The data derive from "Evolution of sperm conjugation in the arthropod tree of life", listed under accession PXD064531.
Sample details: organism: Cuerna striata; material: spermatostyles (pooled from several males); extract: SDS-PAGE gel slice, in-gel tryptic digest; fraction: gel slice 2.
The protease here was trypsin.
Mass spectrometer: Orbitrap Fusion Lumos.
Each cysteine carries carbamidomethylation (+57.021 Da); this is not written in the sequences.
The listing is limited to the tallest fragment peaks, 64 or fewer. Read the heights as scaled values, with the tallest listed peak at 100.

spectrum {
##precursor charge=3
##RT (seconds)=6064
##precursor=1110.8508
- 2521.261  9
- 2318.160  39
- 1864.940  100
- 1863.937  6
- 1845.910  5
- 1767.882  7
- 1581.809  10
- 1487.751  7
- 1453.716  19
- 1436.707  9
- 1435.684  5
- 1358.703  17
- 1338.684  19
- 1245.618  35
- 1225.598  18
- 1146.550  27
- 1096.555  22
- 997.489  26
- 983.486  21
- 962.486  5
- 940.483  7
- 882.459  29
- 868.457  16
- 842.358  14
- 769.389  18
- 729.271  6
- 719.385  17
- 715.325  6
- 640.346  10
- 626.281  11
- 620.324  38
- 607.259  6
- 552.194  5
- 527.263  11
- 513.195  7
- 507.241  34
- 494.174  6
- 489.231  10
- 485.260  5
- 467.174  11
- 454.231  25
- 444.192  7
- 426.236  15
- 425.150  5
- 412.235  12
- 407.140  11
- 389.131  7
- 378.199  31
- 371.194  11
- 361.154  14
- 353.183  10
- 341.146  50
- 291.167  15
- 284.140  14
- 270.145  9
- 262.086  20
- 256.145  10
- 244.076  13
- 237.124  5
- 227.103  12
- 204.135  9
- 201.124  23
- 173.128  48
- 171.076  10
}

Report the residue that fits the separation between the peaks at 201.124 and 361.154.
The interval measures 160.030 and matches cysteine (C) with carbamidomethylation, residue mass 160.031.

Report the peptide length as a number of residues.
It has 29 residues.

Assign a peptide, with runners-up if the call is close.
SICTYSEGDPENIPWKDLEVDYVIESSGK - firm

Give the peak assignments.
173.13 a2
201.12 b2
204.14 y2
227.10 int. PE
244.08 int. CT-H2O
256.15 int. PW-CO
262.09 int. CT
284.14 int. PW
291.17 y3
341.15 int. PEN
361.15 b3
378.20 y4
389.13 int. SEGD
407.14 int. CTY-H2O
412.24 int. PWK
425.15 int. CTY
444.19 b4-H2O
454.23 int. PENI
489.23 y5-H2O
507.24 y5
527.26 int. PWKD
607.26 b5-H2O
620.32 y6
640.35 int. PWKDL
769.39 int. PWKDLE
882.46 y8
997.49 y9
1096.56 y10
1225.60 y11
1245.62 y22++
1338.68 y12
1453.72 y13
1581.81 y14
1767.88 y15
1864.94 y16
2318.16 y20

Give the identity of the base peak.
The identity of the m/z 1864.940 peak is y16: the last 16 residues (PWKDLEVDYVIESSGK), charge 1+.